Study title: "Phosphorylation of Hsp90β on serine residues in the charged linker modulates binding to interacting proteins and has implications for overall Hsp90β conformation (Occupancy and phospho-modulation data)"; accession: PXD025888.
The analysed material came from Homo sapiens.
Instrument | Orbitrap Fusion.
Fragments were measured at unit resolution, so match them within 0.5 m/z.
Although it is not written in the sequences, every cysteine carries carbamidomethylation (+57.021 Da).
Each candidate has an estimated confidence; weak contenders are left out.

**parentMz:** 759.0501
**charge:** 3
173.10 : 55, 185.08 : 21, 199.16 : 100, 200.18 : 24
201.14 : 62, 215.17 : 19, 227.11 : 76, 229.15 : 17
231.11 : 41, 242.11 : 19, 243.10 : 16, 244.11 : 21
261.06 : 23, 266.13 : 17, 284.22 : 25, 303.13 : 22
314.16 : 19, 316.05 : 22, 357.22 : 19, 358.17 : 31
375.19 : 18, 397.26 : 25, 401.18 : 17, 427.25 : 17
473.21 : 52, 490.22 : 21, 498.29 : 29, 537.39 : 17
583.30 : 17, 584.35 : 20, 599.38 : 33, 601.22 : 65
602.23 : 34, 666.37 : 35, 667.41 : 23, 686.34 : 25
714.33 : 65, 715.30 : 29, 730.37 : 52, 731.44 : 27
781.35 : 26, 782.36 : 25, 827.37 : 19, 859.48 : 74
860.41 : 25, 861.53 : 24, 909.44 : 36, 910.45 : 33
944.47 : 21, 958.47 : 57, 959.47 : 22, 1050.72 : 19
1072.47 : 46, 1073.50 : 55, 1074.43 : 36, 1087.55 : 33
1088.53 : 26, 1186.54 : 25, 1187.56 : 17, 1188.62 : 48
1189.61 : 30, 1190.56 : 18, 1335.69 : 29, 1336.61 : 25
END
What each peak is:
199.16	a2
227.11	b2
859.48	y7
958.47	y8
730.37	y6
1188.62	y10 or b10
599.38	y5
1087.55	y9 or b9
498.29	y4
1335.69	y11
731.44	y6 13C
860.41	y7 13C
284.22	y2
1336.61	y11 13C
397.26	y3
959.47	y8 13C
584.35	b5
827.37	b7
266.13	y2-H2O
Peptide candidates: {"LIPEMDQIFTEVEMTTLEK(+8)": "99%"}
Modifications: a heavy SILAC label on K19
Intensity explained: 36%
Protein's organism: Homo sapiens
Neutral mass: 2274.128 Da